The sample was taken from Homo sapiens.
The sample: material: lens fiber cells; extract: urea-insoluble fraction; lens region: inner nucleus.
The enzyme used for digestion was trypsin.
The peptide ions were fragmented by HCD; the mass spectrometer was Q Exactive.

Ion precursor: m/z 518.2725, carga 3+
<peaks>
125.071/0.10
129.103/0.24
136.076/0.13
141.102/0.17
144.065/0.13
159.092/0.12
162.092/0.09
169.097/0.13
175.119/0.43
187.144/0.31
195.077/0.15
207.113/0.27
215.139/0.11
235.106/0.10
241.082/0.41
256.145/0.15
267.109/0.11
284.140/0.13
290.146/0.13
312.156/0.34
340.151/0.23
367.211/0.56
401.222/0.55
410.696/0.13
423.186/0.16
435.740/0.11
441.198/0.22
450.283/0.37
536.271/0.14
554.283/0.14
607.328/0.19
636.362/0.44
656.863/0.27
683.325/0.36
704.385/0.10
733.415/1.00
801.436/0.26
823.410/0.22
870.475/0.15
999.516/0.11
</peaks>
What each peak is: -
Peptide: no reliable match